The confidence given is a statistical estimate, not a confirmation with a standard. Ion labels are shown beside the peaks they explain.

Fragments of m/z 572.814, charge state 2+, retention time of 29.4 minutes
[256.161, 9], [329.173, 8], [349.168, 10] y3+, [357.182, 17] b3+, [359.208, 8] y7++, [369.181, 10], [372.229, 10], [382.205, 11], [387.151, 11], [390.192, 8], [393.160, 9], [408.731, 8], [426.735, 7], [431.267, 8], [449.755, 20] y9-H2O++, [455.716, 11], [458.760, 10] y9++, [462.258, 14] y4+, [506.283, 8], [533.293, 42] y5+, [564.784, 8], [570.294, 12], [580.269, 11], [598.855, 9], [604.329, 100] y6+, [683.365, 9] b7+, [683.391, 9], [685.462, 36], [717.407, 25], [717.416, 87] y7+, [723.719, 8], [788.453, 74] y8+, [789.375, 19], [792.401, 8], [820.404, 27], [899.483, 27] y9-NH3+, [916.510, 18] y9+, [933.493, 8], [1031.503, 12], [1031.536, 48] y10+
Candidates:
- LDQALAALDSK (high)
Chemical formula: C49H85N13O18; Monoisotopic mass: 1143.6136 Da; Intensity explained: 61%; Bonds covered: 8 of 10; Protein: HlyD family secretion protein (BruAb2_0750, Q577N2); Residues: 89-99; Order taken from the database: D9-K11

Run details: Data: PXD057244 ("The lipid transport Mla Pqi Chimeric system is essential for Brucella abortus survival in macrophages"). Sample from Brucella abortus. Experimental condition: material: cell lysate; extract: Strep-tag affinity pull-down of MpcA (MagStrep XT beads). The protein sample was treated with trypsin for digestion. Data were collected on timsTOF Pro.